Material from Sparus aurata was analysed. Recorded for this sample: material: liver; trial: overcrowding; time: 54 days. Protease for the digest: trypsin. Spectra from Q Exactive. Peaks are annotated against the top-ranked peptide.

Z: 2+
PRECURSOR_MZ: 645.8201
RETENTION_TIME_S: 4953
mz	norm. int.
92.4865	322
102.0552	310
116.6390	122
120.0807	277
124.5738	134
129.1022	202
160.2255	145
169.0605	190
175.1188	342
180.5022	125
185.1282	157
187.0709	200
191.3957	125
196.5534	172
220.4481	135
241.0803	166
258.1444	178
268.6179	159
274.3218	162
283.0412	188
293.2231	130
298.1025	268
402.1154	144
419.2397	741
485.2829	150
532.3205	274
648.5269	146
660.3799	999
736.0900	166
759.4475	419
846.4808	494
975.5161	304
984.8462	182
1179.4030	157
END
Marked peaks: y1 +R (175.1188) | y3 +PF (419.2397) | y4 +L (532.3205) | y5 +Q (660.3799) | y6 +V (759.4475) | y7 +S (846.4808) | y8 +E (975.5161) | b2 +EG (187.0709) | b2-18 (169.0605) | b3-18 (298.1025) | a1 (102.0552) | immonium F (120.0807)
Sequence: EGEESVQLPFR [0.99]
Molecular formula: C56H87N15O20; Calculated mass: 1289.6252 Da; Error: +0.4 ppm; Bonds covered: 8 of 10; Measured neutral mass: 1289.626 Da